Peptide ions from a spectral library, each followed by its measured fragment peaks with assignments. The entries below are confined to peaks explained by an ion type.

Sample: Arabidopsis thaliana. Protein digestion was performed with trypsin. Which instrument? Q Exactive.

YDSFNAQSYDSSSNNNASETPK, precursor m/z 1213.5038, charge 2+
147.113; 3 <y1>
186.087; 3 <int(NA)>
207.113; 6 <int(SF-CO)>
226.155; 4 <y2-H2O>
235.108; 5 <int(SF)>
244.165; 29 <y2>
262.118; 3 <int(FN)>
279.097; 6 <b2>
314.145; 5 <int(NAQ)>
333.157; 4 <int(FNA)>
345.214; 17 <y3>
348.119; 7 <b3-H2O>
349.151; 6 <int(SFN)>
366.130; 10 <b3>
420.189; 5 <int(SFNA)>
464.178; 3 <int(DSFN)>
474.256; 6 <y4>
495.186; 3 <b4-H2O>
561.287; 18 <y5>
610.216; 13 <b5-NH3>
627.239; 7 <b5>
632.324; 11 <y6>
680.269; 6 <b6-H2O>
681.256; 11 <b6-NH3>
698.276; 17 <b6>
746.367; 10 <y7>
808.325; 3 <b7-H2O>
809.311; 13 <b7-NH3>
826.335; 9 <b7>
860.408; 8 <y8>
896.344; 7 <b8-NH3>
913.363; 9 <b8>
974.452; 9 <y9>
1061.487; 19 <y10>
1148.515; 22 <y11>
1204.487; 8 <precursor-H2O++>
1235.548; 39 <y12>
1332.563; 8 <y13-H2O>
1350.576; 48 <y13>
1513.638; 46 <y14>
1582.660; 15 <y15-H2O>
1600.670; 100 <y15>
1710.711; 20 <y16-H2O>
1728.730; 36 <y16>
1799.770; 28 <y17>
How sure: confident

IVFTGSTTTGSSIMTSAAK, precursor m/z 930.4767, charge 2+
147.113; 14 <y1>
185.165; 47 <a2>
200.139; 9 <y2-H2O>
213.160; 67 <b2>
218.150; 13 <y2>
221.129; 11 <int(FT-CO)>
249.124; 20 <int(FT)>
360.229; 21 <b3>
376.220; 20 <y4>
461.277; 15 <b4>
477.266; 19 <y5>
608.309; 35 <y6>
742.358; 14 <y16-NH3++>
789.418; 9 <b8-H2O>
808.421; 29 <y8>
815.400; 23 <y17-H2O++>
824.398; 30 <y17++>
890.466; 14 <b9-H2O>
895.448; 22 <y9>
952.477; 80 <y10>
1053.520; 81 <y11>
1121.542; 8 <b12-H2O>
1154.573; 83 <y12>
1342.640; 46 <y14>
1399.672; 100 <y15>
1500.718; 64 <y16>
How sure: confident

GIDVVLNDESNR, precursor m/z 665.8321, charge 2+
143.118; 33 <a2>
158.092; 3 <y1-NH3>
171.113; 27 <b2>
175.118; 8 <y1>
185.165; 9 <int(VL-CO)>
187.107; 11 <int(DV-CO)>
213.160; 5 <int(VL)>
215.102; 9 <int(DV)>
217.082; 3 <int(ES)>
286.139; 52 <b3>
357.214; 18 <a4>
376.194; 8 <y3>
385.207; 24 <b4>
456.282; 5 <a5>
484.274; 8 <b5>
505.235; 22 <y4>
620.264; 10 <y5>
734.304; 48 <y6>
847.387; 100 <y7>
929.432; 5 <y8-NH3>
946.456; 76 <y8>
1045.523; 8 <y9>
1160.545; 28 <y10>
How sure: confident